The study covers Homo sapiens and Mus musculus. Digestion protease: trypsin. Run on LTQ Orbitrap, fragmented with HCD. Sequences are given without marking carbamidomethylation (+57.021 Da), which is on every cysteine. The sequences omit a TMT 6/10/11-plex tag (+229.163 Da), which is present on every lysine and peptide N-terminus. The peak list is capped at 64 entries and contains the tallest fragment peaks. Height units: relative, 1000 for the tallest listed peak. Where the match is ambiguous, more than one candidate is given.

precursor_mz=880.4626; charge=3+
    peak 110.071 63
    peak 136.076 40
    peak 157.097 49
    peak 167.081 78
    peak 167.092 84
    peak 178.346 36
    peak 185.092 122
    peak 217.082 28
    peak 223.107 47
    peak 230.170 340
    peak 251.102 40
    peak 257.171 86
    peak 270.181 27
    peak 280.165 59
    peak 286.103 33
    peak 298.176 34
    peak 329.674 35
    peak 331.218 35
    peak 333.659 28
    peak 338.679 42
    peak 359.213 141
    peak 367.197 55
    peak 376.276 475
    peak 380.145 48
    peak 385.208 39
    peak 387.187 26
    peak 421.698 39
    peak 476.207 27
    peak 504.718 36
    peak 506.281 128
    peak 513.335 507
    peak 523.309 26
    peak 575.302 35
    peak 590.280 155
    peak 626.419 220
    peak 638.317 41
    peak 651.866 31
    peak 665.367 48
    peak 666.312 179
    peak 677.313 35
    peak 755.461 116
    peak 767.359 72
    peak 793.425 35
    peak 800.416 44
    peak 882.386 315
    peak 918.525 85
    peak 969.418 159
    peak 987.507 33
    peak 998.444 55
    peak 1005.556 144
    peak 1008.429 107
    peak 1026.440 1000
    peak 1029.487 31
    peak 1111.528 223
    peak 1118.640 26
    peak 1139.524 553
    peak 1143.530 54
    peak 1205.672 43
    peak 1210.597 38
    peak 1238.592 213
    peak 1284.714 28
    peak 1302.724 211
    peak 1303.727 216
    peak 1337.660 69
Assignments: Imm-H (110.07) | Imm-Y (136.08) | internal PS-28 (157.10) | internal PS-18 (167.08) | internal PS (185.09) | internal TD (217.08) | internal SY-28 (223.11) | cleaved tag (230.17) | internal SY (251.10) | y2^2 (257.17) | internal GLV (270.18) | internal PSI-18 (280.17) | internal PSI (298.18) | a1 (331.22) | b1 (359.21) | y1 (376.28) | internal SYE (380.15) | internal PSIS (385.21) | b2 (506.28) | y2 (513.34) | y3 (626.42) | a3 (638.32) | y9^2 (651.87) | b3 (666.31) | internal PSISYE (677.31) | y4 (755.46) | b4 (767.36) | b5 (882.39) | y5 (918.53) | b6 (969.42) | a7 (998.44) | y6 (1005.56) | b7-18 (1008.43) | b7 (1026.44) | a8 (1111.53) | y7 (1118.64) | b8 (1139.52) | y8 (1205.67) | a9 (1210.60) | b9 (1238.59) | y9-18 (1284.71) | y9 (1302.72) | y9 isotope (1303.73) | b10 (1337.66)
Leading candidate: EFCTDSGLVVPSISYELHK
Chance of being right: 99%
Explained intensity: 88%; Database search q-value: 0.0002; From protein: Enhancer of mRNA-decapping protein 3 (EDC3, Q96F86); Measured neutral mass: 2638.366 Da